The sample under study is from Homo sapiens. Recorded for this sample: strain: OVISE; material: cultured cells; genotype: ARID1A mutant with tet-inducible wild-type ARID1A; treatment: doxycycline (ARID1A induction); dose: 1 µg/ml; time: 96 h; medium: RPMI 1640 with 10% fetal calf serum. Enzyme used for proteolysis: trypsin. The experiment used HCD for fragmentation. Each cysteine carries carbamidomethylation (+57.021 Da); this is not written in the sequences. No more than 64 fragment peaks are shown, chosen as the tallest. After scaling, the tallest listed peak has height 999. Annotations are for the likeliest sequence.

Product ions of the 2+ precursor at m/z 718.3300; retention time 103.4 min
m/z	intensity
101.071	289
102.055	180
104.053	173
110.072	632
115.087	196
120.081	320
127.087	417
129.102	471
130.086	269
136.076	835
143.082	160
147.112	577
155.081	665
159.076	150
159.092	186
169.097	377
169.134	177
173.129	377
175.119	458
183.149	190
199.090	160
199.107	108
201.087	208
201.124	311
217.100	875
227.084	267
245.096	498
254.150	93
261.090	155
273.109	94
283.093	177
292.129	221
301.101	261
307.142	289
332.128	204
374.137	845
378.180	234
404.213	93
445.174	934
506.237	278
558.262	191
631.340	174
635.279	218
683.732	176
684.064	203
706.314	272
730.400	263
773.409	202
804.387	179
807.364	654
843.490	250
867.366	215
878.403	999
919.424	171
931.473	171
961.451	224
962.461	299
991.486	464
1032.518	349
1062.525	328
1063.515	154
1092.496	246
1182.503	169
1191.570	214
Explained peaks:
- 147.112: y1+ +K
- 307.142: y2+ +C
- 378.180: y3+ +A
- 506.237: y4+ +Q
- 635.279: y5+ +E
- 706.314: y6+ +A
- 807.364: y7+ +T
- 878.403: y8+ +A
- 991.486: y9+ +L
- 1062.525: y10+ +A
- 1191.570: y11+ +E
- 245.096: b2+ +[Acetyl]-AM
- 374.137: b3+ +E
- 445.174: b4+ +A
- 558.262: b5+ +L
- 129.102: y1-H2O+
- 130.086: y1-NH3+
- 227.084: b2-H2O+
- 217.100: a2+
- 201.087: int EA
- 261.090: int ME
- 332.128: int MEA
- 101.071: imm Q
- 102.055: imm E
- 104.053: imm M
Shortlist:
* [Acetyl]-AMEALATAEQACK, confident, 99%
Mods: acetylation on the N-terminus; Monoisotopic mass: 1434.6483 Da; Precursor error: -2.0 ppm; Explained intensity: 50%; Bonds covered: 11 of 12; Taxon: Homo sapiens; Measured neutral mass: 1434.645 Da; Stretches of unproven order: A1-M2